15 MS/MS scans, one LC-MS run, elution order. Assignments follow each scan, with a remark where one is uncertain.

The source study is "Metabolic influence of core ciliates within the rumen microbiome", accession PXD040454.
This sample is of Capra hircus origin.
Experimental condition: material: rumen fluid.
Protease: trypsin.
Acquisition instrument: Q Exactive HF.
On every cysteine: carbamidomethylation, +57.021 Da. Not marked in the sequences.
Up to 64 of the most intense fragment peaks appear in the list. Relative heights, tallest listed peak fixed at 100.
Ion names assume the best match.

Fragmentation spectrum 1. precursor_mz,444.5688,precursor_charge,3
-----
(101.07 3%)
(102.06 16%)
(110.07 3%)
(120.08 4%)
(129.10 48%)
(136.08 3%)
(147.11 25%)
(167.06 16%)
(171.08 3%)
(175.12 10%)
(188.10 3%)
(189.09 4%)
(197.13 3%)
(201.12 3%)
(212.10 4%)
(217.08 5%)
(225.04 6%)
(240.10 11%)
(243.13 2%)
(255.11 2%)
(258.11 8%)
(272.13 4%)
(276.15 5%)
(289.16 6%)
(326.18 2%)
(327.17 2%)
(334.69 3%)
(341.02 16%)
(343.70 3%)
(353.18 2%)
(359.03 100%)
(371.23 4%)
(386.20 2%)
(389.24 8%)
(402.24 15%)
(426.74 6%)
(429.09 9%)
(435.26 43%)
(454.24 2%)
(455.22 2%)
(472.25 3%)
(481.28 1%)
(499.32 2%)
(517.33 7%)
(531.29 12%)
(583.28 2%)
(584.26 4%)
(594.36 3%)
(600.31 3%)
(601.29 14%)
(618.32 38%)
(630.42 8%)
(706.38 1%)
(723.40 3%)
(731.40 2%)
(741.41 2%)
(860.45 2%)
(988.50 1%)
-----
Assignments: 101.07 imm. Q; 102.06 imm. E; 175.12 y1; 188.10 a2; 272.13 y2-NH3; 289.16 y2; 326.18 b3-H2O; 327.17 b3-NH3; 386.20 int KQE; 402.24 y3; 454.24 b4-H2O; 455.22 b4-NH3; 472.25 b4; 531.29 y4; 583.28 b5-H2O; 584.26 b5-NH3; 600.31 y5-H2O; 601.29 b5; 618.32 y5; 731.40 y6; 860.45 y7; 988.50 y8
Putative IDs: {"NTKQEISEINR": "99%"}

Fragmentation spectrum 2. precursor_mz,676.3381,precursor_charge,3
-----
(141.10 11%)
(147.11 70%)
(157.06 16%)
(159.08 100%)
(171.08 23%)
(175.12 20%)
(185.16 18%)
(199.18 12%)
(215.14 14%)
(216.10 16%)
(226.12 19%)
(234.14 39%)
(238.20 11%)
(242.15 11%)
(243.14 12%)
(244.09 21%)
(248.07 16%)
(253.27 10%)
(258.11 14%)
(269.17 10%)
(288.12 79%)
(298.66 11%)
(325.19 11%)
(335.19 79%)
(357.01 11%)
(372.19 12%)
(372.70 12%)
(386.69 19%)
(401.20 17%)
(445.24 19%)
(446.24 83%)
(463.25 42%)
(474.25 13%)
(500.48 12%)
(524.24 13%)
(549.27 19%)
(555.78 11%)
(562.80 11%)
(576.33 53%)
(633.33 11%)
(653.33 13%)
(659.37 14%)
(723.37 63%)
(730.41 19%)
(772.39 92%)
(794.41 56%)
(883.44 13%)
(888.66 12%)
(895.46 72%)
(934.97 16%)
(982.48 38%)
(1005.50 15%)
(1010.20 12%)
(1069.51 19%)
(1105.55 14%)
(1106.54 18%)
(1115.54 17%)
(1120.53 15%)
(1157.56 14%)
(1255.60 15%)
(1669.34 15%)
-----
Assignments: 147.11 y1; 159.08 b2; 234.14 y2; 242.15 int IQ; 243.14 int NK; 288.12 b3; 335.19 y3; 372.19 int NKE; 386.69 b7++; 401.20 b4; 445.24 y4-H2O; 463.25 y4; 576.33 y5; 659.37 y6-CH4SO; 723.37 y6; 730.41 y7-CH4SO; 772.39 b7; 794.41 y7; 895.46 y8; 934.97 y17++; 982.48 y9; 1069.51 y10
Putative IDs: {"SAELNKEVSSSTAM[Oxidation]IQTSK": "99%"}

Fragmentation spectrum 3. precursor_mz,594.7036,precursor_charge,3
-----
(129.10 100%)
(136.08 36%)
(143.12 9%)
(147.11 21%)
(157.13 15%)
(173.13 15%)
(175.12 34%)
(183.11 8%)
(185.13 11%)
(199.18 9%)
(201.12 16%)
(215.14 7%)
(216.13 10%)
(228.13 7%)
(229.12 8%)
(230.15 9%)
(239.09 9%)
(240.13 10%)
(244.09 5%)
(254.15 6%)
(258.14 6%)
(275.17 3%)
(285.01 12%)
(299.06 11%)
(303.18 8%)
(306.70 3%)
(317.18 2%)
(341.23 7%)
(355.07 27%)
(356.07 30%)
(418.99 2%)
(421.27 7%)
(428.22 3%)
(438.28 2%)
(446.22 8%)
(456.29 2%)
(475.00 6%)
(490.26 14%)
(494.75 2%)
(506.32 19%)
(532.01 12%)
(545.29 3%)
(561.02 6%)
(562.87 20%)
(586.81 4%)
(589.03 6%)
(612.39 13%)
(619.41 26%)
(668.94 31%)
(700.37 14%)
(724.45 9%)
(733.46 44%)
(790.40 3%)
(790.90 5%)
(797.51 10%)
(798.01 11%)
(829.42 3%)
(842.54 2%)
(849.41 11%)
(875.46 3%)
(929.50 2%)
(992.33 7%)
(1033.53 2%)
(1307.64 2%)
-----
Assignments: none
Putative IDs: unassigned

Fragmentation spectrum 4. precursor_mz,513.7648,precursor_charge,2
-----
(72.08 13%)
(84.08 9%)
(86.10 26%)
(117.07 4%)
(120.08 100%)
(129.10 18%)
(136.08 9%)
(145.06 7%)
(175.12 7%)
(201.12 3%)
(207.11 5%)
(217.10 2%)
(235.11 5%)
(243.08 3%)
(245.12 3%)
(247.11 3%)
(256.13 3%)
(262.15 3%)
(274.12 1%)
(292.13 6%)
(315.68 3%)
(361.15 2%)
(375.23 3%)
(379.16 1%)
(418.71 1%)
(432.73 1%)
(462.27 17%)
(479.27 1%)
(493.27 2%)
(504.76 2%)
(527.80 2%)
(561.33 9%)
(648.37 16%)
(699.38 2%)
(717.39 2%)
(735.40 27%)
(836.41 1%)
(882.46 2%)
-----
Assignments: 72.08 imm. V; 86.10 imm. L/I; 117.07 a2; 120.08 imm. F; 145.06 b2; 175.12 y1; 201.12 int SL; 207.11 int FS-CO; 217.10 int FS-H2O; 235.11 int FS; 245.12 y2-NH3; 262.15 y2; 274.12 b3-H2O; 292.13 b3; 315.68 y6-H2O++; 361.15 b4-H2O; 375.23 y3; 379.16 b4; 432.73 y8-H2O++; 462.27 y4; 504.76 p-H2O++; 561.33 y5; 648.37 y6; 717.39 y7-H2O; 735.40 y7; 882.46 y8
Putative IDs: {"SGFSSVSLSR": "99%"}

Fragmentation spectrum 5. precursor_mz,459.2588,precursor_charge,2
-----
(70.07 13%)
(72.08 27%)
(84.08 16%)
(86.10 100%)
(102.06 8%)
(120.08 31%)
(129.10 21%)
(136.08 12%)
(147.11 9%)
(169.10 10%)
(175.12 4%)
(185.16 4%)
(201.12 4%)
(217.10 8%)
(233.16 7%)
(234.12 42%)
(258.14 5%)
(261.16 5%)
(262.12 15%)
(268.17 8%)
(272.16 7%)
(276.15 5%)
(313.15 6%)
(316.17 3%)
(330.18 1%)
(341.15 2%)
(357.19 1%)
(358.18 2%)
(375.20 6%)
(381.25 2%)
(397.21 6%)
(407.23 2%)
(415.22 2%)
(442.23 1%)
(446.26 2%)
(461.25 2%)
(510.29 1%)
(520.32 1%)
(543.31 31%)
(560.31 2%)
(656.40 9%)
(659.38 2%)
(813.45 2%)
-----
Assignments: none
Putative IDs: unassigned

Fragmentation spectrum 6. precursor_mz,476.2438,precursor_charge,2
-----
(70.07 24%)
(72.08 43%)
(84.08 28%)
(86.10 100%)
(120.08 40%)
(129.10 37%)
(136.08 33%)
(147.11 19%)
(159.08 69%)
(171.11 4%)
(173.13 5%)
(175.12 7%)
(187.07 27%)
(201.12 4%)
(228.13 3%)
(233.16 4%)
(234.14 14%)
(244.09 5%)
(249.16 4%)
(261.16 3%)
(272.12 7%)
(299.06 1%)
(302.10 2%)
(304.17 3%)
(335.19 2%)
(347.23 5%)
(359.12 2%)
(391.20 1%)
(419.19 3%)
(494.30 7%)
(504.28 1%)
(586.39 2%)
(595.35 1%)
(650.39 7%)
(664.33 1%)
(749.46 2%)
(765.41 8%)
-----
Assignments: 72.08 imm. V; 84.08 imm. K-NH3; 86.10 imm. L/I; 120.08 imm. F; 129.10 y1-H2O; 147.11 y1; 159.08 a2; 173.13 int LS-CO; 187.07 b2; 201.12 int LS; 233.16 int FL-CO; 234.14 y2; 244.09 int ADG; 261.16 int FL; 272.12 int DGV; 302.10 b3; 304.17 int GVF; 347.23 y3; 359.12 b4; 419.19 int DGVF; 494.30 y4; 650.39 y6; 765.41 y7
Putative IDs: {"DADGVFLSK": "95%"}

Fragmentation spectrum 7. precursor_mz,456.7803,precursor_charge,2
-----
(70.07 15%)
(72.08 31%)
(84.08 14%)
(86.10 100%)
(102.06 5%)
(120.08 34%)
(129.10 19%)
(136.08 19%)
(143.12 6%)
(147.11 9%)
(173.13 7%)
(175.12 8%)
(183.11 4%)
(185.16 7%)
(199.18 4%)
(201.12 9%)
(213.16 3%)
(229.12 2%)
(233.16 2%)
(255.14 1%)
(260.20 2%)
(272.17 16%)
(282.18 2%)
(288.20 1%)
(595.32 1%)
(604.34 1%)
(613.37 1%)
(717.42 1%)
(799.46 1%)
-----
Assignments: 70.07 imm. P; 72.08 imm. V; 86.10 imm. L/I; 173.13 a2; 175.12 y1; 183.11 b2-H2O; 185.16 int VI-CO; 201.12 b2; 213.16 int VI; 229.12 int LD; 255.14 y2-NH3; 272.17 y2; 282.18 b3-H2O; 613.37 y5; 799.46 y7
Putative IDs: {"ISVILDPR": "90%"}

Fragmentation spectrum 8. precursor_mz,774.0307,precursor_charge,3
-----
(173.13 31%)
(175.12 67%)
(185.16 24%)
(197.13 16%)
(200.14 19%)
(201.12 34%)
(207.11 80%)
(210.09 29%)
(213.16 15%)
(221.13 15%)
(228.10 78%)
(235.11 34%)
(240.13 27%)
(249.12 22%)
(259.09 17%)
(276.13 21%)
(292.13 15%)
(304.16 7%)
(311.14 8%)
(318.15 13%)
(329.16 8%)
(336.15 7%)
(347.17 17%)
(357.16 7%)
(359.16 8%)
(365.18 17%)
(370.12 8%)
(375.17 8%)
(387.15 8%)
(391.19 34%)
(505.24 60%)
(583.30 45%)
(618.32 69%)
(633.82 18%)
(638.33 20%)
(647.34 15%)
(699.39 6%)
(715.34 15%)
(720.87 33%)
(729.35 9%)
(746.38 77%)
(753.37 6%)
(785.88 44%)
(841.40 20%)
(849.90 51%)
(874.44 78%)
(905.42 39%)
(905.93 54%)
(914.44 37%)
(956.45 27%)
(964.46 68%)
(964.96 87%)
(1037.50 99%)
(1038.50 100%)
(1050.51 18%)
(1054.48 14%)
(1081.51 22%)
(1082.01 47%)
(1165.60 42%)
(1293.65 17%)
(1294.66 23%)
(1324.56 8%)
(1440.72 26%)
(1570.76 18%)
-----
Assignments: 175.12 y1; 207.11 int SF-CO; 221.13 int FT-CO; 228.10 b3-H2O; 235.11 int SF; 249.12 int FT; 259.09 int EE; 276.13 int FQ; 292.13 int YQ; 304.16 y2; 318.15 int TSF-H2O; 336.15 int TSF; 359.16 int TQE; 365.18 y6-NH3++; 375.17 b4-H2O; 387.15 int QEE; 391.19 y3; 505.24 y4; 583.30 y9++; 618.32 y5; 638.33 y10-H2O++; 720.87 y11++; 729.35 y6-NH3; 746.38 y6; 841.40 y13-NH3++; 849.90 y13++; 874.44 y7; 905.42 y14-NH3++; 905.93 y14-NH3++ M+1; 956.45 b16-H2O++; 964.46 y15++; 964.96 y15++ M+1; 1037.50 y8; 1038.50 y8 M+1; 1081.51 y17++; 1082.01 y17++ M+1; 1165.60 y9; 1293.65 y10; 1294.66 y10 M+1; 1440.72 y11
Putative IDs: {"GTSFTQEEFQKYQQLNSER": "99%"}

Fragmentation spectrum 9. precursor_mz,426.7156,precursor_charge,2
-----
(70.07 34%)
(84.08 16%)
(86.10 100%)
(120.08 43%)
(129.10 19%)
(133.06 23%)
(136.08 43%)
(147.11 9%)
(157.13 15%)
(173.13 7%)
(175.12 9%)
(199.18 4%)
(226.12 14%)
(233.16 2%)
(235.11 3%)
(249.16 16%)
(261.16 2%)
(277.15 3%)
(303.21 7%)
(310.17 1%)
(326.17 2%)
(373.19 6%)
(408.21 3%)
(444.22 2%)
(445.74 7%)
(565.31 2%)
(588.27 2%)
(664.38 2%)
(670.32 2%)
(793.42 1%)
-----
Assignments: none
Putative IDs: not identified

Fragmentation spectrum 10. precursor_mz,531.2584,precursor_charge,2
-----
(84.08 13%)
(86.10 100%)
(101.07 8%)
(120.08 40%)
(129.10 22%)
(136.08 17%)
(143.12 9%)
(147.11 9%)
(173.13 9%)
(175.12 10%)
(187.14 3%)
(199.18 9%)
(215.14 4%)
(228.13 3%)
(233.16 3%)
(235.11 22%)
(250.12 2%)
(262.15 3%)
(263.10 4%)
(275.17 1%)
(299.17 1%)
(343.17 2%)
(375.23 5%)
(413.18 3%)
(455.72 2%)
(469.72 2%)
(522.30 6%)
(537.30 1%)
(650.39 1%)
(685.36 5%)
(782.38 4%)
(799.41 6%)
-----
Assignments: none
Putative IDs: not identified

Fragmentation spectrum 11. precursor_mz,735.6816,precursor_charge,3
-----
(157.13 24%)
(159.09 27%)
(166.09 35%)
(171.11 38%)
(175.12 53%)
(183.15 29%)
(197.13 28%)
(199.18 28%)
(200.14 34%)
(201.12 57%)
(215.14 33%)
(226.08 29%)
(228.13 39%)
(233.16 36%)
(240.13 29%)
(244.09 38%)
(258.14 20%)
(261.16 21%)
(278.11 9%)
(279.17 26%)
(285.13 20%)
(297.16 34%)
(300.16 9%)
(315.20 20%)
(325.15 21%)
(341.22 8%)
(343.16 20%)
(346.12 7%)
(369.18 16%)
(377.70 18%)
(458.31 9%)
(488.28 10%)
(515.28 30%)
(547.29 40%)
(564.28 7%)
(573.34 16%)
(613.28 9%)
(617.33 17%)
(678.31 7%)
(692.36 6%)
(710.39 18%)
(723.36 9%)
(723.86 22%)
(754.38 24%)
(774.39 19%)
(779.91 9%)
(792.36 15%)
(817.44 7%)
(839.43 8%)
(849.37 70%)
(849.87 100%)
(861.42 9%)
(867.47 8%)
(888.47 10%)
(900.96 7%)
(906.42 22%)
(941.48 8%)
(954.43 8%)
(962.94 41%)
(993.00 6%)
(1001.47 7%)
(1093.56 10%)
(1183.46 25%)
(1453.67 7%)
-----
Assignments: none
Putative IDs: unassigned

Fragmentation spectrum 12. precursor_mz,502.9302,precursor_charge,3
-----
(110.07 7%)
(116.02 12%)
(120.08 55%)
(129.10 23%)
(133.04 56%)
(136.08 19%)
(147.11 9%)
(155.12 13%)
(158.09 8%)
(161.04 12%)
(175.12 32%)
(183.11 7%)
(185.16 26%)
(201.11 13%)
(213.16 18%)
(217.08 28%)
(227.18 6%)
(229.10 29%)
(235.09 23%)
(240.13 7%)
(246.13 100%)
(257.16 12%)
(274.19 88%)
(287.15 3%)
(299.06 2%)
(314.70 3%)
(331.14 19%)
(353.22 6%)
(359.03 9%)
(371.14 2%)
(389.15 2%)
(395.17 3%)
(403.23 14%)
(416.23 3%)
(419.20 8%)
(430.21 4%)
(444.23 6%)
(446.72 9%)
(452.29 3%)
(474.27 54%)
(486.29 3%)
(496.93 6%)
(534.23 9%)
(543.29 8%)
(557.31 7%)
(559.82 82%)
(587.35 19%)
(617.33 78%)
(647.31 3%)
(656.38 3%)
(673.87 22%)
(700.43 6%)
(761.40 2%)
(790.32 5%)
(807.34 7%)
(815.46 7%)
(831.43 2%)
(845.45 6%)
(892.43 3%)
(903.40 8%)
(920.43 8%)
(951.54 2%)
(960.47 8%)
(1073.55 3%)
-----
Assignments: 120.08 imm. F; 133.04 a1; 158.09 y1-NH3; 175.12 y1; 227.18 int LI; 246.13 a2; 257.16 y2-NH3; 274.19 y2; 371.14 b3-H2O; 389.15 b3; 395.17 b6-H2O++; 403.23 y3; 419.20 int DFR; 474.27 y4; 486.29 y8++; 496.93 p-H2O+++; 534.23 int DFRD; 559.82 y9++; 587.35 y5; 617.33 y10++; 673.87 y11++; 700.43 y6; 790.32 b6-NH3; 807.34 b6; 815.46 y7; 892.43 a7; 903.40 b7-NH3; 920.43 b7
Putative IDs: {"CLDFRDLIAEVR": "99%"}

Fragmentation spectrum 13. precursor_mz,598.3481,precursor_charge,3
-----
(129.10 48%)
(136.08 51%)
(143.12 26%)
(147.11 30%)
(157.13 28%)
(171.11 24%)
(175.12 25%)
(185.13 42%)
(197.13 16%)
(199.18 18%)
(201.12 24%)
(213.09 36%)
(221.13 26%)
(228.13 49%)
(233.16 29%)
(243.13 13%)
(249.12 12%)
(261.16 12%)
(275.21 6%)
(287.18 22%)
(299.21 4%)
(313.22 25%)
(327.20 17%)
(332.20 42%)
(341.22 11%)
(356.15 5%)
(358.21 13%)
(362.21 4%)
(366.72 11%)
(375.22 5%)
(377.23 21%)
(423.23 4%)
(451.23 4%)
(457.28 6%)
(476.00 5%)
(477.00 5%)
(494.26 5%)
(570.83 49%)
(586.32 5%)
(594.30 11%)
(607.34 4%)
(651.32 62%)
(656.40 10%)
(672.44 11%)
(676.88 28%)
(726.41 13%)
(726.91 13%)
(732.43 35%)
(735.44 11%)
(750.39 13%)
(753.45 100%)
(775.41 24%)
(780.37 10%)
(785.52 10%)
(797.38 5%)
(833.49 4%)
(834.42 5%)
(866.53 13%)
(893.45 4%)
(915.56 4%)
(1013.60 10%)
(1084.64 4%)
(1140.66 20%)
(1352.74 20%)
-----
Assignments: none
Putative IDs: unidentified

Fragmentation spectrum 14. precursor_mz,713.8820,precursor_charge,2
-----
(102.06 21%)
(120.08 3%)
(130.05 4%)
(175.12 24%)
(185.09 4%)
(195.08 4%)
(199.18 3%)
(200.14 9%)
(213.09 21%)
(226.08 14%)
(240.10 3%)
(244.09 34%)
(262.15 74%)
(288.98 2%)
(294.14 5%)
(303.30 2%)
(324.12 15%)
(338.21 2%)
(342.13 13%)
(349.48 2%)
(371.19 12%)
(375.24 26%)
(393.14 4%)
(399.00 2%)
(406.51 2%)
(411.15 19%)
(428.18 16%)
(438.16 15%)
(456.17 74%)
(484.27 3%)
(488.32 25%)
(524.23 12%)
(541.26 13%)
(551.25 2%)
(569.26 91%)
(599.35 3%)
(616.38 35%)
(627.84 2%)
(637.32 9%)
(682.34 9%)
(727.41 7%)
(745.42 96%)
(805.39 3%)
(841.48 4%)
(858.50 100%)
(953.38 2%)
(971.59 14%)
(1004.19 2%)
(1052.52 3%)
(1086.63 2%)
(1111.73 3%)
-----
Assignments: 102.06 imm. E; 175.12 y1; 185.09 a2; 195.08 b2-H2O; 213.09 b2; 226.08 int EN-H2O; 244.09 int EN; 262.15 y2; 324.12 b3-H2O; 342.13 b3; 371.19 int LEQ; 375.24 y3; 428.18 a4; 438.16 b4-H2O; 456.17 b4; 484.27 int LLEQ; 488.32 y4; 541.26 a5; 551.25 b5-H2O; 569.26 b5; 599.35 y5-NH3; 616.38 y5; 682.34 b6; 727.41 y6-H2O; 745.42 y6; 841.48 y7-NH3; 858.50 y7; 971.59 y8; 1052.52 b9
Putative IDs: {"[Gln->pyro-Glu]-QTENLLEQLISR": "99%"}

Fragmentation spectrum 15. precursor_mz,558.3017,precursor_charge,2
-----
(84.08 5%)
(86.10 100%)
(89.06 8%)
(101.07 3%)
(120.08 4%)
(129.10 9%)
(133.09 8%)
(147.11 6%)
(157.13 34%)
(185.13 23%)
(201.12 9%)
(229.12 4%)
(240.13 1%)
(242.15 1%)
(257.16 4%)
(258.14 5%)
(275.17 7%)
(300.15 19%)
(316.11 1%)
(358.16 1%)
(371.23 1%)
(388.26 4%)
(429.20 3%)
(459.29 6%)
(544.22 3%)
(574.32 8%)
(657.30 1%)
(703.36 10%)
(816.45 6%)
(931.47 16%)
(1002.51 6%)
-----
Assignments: 84.08 imm. K-NH3; 86.10 imm. L/I; 101.07 imm. Q; 129.10 y1-H2O; 147.11 y1; 157.13 a2; 185.13 b2; 201.12 int DL-CO; 229.12 int DL; 242.15 int LQ; 257.16 y2-H2O; 258.14 y2-NH3; 275.17 y2; 300.15 b3; 316.11 int EDA; 358.16 int DLE; 371.23 y3-NH3; 388.26 y3; 429.20 int ADLE; 459.29 y4; 574.32 y5; 657.30 b6; 703.36 y6; 816.45 y7; 931.47 y8; 1002.51 y9
Putative IDs: {"LADLEDALQK": "99%"}